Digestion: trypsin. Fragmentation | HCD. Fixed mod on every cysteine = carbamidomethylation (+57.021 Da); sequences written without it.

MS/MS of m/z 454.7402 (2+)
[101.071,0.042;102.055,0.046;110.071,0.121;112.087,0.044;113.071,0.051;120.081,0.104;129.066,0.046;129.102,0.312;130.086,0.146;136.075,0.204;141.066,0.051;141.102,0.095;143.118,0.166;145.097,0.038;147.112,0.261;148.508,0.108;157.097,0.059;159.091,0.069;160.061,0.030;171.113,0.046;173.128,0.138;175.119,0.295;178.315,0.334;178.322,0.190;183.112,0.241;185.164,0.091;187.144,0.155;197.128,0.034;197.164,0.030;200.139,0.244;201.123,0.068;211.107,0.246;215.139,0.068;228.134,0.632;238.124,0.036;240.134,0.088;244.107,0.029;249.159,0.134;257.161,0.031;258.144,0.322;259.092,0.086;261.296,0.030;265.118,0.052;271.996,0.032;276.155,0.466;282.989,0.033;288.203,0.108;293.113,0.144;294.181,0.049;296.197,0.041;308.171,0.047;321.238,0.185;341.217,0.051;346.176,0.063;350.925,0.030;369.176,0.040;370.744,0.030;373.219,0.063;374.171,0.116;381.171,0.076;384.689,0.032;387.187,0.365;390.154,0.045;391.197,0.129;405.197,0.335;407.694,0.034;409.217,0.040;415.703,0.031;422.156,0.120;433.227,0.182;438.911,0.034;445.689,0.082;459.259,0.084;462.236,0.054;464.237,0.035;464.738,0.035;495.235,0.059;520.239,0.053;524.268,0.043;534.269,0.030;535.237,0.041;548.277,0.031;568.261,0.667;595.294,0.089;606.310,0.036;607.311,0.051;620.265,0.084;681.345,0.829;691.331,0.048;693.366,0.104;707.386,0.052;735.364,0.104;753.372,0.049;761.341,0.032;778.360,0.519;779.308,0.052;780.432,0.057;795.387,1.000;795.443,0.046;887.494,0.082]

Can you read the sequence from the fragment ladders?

Converting the precursor at m/z 454.7402 (2+) to neutral mass gives 907.466 Da.

The y ions, taken from the C-terminus, build up from water plus a proton (19.018):
y1 147.112: +128.094 = K
y2 276.155: +129.043 = E
y3 405.197: +129.042 = E
y4 568.261: +163.064 = Y
y5 681.345: +113.084 = L/I
y6 795.387: +114.042 = N
MH+ - last y ion: 113.09 = L/I

b series, read from the N-terminus, starting from a proton (1.007):
b2 228.134: +227.127 = a mass that would fit A + R, or L/I + N, or Q + V
b3 341.217: +113.083 = L/I

INLYEEK is the matched peptide, and its calculated mass is 907.465 Da. The ladders do not distinguish L from I.

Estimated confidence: 99%
Peak identities: 795.39 = y6, 681.35 = y5, 568.26 = y4, 228.13 = b2, 778.36 = y6-NH3, 276.16 = y2, 387.19 = y3-H2O, 405.20 = y3, 258.14 = y2-H2O, 129.10 = y1-H2O, 147.11 = y1, 211.11 = b2-NH3, 200.14 = a2, 136.08 = imm(Y), 130.09 = y1-NH3, 293.11 = int(YE), 391.20 = int(NLY), 422.16 = int(YEE), 259.09 = int(EE), 520.24 = int(NLYE), 265.12 = int(YE-CO), 341.22 = b3, 102.06 = imm(E), 535.24 = int(LYEE)